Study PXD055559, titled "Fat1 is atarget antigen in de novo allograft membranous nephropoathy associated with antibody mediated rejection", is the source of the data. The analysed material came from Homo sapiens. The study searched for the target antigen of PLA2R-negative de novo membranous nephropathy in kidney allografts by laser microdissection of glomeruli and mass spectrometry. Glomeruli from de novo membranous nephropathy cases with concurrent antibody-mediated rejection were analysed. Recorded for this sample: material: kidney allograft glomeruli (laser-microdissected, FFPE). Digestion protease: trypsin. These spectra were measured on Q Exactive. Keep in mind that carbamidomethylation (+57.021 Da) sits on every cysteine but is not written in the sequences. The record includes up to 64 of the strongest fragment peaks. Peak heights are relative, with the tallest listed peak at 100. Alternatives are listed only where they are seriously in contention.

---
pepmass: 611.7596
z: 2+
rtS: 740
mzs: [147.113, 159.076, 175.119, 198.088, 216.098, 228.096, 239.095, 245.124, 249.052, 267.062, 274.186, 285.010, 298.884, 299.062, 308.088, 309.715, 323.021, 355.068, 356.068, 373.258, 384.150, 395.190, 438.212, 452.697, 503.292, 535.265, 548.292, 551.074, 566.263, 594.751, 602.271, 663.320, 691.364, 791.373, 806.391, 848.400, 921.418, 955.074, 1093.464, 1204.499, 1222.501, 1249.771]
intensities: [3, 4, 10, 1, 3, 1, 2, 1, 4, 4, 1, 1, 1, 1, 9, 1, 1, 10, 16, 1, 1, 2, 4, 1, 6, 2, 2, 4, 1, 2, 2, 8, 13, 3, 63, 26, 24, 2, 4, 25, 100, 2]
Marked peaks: 1222.50 -> prec, 806.39 -> y(6), 921.42 -> y(7), 691.36 -> y(5), 175.12 -> y(1), 1093.46 -> y(9), 159.08 -> a(2), 535.27 -> y(4), 395.19 -> y(6)-17^2, 452.70 -> y(7)-17^2
Top hit: EGDDDRTVCR
Assignment confidence: 99%
Formula: C45H75N17O21S | Calculated mass: 1221.5044 Da | Explained intensity: 59% | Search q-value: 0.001 | Protein match: Clusterin (CLU, P10909) | Residues: 277-286 | Precursor neutral mass: 1221.505 Da | Order taken from the database: G2-D3, T7-C9